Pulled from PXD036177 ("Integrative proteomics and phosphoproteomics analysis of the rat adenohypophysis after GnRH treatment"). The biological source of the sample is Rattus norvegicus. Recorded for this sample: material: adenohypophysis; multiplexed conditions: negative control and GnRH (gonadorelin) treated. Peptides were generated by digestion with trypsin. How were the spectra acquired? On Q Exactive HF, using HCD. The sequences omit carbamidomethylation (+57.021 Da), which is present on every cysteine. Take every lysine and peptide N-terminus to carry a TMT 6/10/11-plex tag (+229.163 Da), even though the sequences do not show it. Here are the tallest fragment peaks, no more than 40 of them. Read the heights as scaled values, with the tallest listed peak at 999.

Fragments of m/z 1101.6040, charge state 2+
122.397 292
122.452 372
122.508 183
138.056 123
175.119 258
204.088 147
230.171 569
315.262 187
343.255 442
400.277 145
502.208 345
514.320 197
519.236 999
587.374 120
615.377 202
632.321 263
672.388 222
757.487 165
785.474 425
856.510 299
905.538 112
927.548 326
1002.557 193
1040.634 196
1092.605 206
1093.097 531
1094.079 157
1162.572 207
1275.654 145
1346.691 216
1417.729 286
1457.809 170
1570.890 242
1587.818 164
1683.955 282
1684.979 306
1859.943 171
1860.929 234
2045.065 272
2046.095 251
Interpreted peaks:
* 175.119 = y1
* 519.236 = y4
* 632.321 = y5
* 1162.572 = y10
* 1275.654 = y11
* 1346.691 = y12
* 1417.729 = y13
* 1859.943 = y18
* 343.255 = b1
* 400.277 = b2
* 514.320 = b3
* 672.388 = b5
* 785.474 = b6
* 856.510 = b7
* 927.548 = b8
* 1040.634 = b9
* 1457.809 = b13
* 1570.890 = b14
* 1683.955 = b15
* 502.208 = y4-NH3
* 315.262 = a1
* 1092.605 = p-H2O 2+
* 1093.097 = p-NH3 2+
* 230.171 = tag ion
Proposed peptide: LGNTGIAALCSGLLLPSCR (very strong, 99%)
PTMs: only the fixed ones | Matched intensity: 69% | Cleavages seen: 12 of 18 | Source protein: Ribonuclease inhibitor (Rnh1, P29315) | Location: 234-252 | Taxon: Rattus norvegicus